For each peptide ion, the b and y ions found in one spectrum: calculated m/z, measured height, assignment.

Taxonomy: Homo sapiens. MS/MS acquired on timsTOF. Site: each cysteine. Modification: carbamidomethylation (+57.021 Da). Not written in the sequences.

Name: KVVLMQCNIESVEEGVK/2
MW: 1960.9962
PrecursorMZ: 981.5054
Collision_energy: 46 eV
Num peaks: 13
440.323 36 b4
561.288 94 y5
571.364 84 b5
699.422 38 b6
747.388 33 y7
859.453 38 b7
876.431 100 y8
973.496 56 b8
1086.580 84 b9
1215.622 34 b10
1263.589 73 y11
1522.688 42 y13
1635.772 55 y14

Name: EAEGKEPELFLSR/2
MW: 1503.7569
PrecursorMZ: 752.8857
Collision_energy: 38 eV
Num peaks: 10
330.130 100 b3
522.303 52 y4
644.289 15 b6
741.341 32 b7
764.430 32 y6
861.483 22 y7
870.384 42 b8
990.525 21 y8
1118.620 33 y9
1175.642 33 y10

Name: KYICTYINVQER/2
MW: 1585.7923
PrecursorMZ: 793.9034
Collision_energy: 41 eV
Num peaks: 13
292.166 77 b2
405.250 64 b3
432.220 86 y3
531.289 54 y4
565.280 83 b4
645.331 69 y5
758.416 97 y6
829.391 88 b6
921.479 95 y7
942.475 42 b7
1022.527 100 y8
1182.557 17 y9
1295.641 31 y10

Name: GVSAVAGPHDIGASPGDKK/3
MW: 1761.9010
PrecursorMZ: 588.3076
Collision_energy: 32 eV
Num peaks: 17
272.658 56 y5^2
275.208 28 y2
414.235 32 b5
542.293 57 b7
544.309 28 y5
562.788 88 y11^2
611.315 100 y12^2
631.341 57 y6
639.826 66 y13^2
675.344 60 y14^2
724.878 54 y15^2
759.400 17 y8
760.397 40 y16^2
803.913 93 y17^2
872.484 89 y9
987.511 43 y10
1448.749 21 y15

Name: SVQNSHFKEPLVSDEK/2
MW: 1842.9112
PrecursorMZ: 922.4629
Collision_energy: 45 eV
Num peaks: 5
787.420 81 y7
800.369 13 b7
916.462 22 y8
1044.557 100 y9
1328.684 55 y11

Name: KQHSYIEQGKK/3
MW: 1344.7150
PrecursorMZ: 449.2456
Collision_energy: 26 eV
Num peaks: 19
322.661 21 b5^2
332.229 62 y3
394.220 28 b3
433.243 43 y7^2
443.725 100 b7^2
460.288 83 y4
481.252 48 b4
536.265 30 b9^2
545.288 66 y9^2
589.330 95 y5
600.312 65 b10^2
644.315 43 b5
702.414 93 y6
757.399 54 b6
865.478 14 y7
886.442 29 b7
952.510 32 y8
1014.500 27 b8
1071.522 27 b9

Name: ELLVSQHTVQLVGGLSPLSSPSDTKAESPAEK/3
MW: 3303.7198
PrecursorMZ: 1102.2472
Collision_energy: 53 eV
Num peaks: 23
356.218 59 b3
444.245 54 y4
480.753 39 y9^2
531.277 62 y5
630.309 28 y12^2
670.377 7 b6
702.896 29 b13^2
731.357 65 y7
731.407 52 b14^2
773.883 78 y15^2
787.949 75 b15^2
807.436 61 b7
822.410 51 y16^2
859.452 61 y8
879.991 41 b17^2
908.484 30 b8
922.468 100 y18^2
1007.552 34 b9
1023.565 59 b20^2
1259.611 27 y12
1346.643 38 y13
1382.212 73 y27^2
1661.922 28 b16

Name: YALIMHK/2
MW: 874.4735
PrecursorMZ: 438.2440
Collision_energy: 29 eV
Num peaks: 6
284.172 30 y2
348.192 100 b3
415.212 87 y3
528.296 88 y4
641.380 98 y5
712.417 63 y6

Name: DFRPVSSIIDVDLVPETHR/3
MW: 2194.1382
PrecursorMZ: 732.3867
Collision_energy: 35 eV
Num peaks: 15
419.204 41 b3
451.740 85 b8^2
542.268 27 y4
615.330 41 b11^2
639.321 100 y5
672.843 55 b12^2
702.357 76 b6
738.389 58 y6
789.389 45 b7
851.473 67 y7
902.473 52 b8
966.500 77 y8
1065.569 66 y9
1130.584 27 b10
1180.596 16 y10

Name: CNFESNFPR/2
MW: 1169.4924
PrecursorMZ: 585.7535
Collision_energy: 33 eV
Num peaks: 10
419.240 21 y3
422.149 100 b3
533.283 69 y4
551.192 66 b4
620.315 71 y5
638.224 19 b5
749.358 87 y6
896.426 93 y7
899.335 20 b7
1010.469 40 y8

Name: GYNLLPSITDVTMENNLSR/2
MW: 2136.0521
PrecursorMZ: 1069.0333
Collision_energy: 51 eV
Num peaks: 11
335.135 70 b3
448.219 100 b4
489.278 33 y4
561.303 39 b5
658.356 11 b6
732.363 66 y6
745.388 34 b7
964.452 52 y8
1178.547 43 y10
1279.595 50 y11
1576.764 33 y14

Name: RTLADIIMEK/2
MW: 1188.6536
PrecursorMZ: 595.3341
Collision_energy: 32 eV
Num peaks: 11
276.155 22 y2
407.196 29 y3
442.277 100 b4
520.280 11 y4
557.304 29 b5
633.364 26 y5
670.388 89 b6
748.391 51 y6
783.472 27 b7
914.513 22 b8
1043.555 6 b9

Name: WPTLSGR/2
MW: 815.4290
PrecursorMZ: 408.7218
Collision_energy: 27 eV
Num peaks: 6
284.139 33 b2
319.172 33 y3
432.257 11 y4
498.271 37 b4
533.304 38 y5
630.357 100 y6